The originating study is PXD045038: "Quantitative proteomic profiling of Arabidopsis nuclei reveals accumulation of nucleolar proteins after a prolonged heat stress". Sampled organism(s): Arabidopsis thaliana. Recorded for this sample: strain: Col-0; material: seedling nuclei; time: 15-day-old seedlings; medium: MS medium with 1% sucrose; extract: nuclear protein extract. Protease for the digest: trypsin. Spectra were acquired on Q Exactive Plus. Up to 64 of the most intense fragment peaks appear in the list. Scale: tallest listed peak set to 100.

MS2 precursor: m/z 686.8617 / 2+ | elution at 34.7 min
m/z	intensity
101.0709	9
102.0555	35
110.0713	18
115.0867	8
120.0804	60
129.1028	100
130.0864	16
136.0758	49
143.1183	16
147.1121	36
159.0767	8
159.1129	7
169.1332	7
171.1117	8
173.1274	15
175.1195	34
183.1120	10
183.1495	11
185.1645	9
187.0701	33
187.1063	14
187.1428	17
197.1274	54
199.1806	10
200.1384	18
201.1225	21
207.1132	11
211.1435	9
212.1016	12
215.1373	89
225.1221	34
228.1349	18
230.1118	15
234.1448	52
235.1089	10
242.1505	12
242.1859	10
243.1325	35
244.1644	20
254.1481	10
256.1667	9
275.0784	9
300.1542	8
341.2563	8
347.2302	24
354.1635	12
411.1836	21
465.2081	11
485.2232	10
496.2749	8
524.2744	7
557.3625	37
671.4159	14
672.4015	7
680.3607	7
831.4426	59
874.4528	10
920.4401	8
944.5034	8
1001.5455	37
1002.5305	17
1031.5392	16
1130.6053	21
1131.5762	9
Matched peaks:
a1 102.0555
y1-18 129.1028
y1-17 130.0864
y1 147.1121
a2 215.1373
b2-18 225.1221
y2 234.1448
b2 243.1325
internal LEG 300.1542
y3 347.2302
b3-18 354.1635
b4-18 411.1836
b5-18 524.2744
y5 557.3625
y6 671.4159
y7 831.4426
y9 1001.5455
y10 1130.6053
Match: ELEGIC[Carbamidomethyl]NPIISK
Posterior probability: 99%
Formula: C59H101N15O20S
Observed mass: 1371.709 Da
Residues whose order the peaks leave open: E1-L2, G4-I5, P8-I9